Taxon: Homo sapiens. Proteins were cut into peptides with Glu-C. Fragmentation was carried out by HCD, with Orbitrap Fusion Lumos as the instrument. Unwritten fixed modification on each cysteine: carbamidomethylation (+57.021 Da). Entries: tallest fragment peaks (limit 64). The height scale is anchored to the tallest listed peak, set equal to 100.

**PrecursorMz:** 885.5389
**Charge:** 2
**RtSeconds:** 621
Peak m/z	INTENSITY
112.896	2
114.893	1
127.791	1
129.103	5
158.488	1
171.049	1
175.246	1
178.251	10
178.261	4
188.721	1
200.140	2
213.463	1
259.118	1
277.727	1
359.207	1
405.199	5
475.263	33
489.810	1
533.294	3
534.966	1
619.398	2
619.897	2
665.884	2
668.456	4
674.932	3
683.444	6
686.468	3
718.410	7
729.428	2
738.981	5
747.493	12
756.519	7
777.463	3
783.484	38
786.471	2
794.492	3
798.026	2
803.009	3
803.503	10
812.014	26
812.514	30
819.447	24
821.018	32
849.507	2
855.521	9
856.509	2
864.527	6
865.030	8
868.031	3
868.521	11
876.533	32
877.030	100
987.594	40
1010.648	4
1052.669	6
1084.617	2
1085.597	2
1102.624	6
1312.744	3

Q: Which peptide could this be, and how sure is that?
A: AKIKARDLRGKKKEE [firm]

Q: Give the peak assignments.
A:
- 200.140: b2
- 405.199: y3
- 533.294: y4
- 619.398: b11++
- 619.897: b11++ 13C
- 668.456: b6
- 674.932: b12-NH3++
- 683.444: b12++
- 718.410: y6
- 729.428: y12++
- 738.981: b13-NH3++
- 747.493: b13++
- 777.463: y13-NH3++
- 783.484: b7
- 803.009: b14-H2O++
- 803.503: b14-NH3++
- 812.014: b14++
- 812.514: b14++ 13C
- 876.533: precursor-H2O++
- 877.030: precursor-NH3++
- 987.594: y8
- 1052.669: b9
- 1084.617: y9-H2O
- 1085.597: y9-NH3
- 1102.624: y9
- 1312.744: y11-NH3

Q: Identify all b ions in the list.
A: b2, b6, b7, b9, b11, b12, b13 and b14.

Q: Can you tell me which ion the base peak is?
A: The m/z 877.030 peak is precursor-NH3++, meaning the whole peptide after loss of ammonia.

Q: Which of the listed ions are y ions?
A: y3, y4, y6, y8, y9 and y12.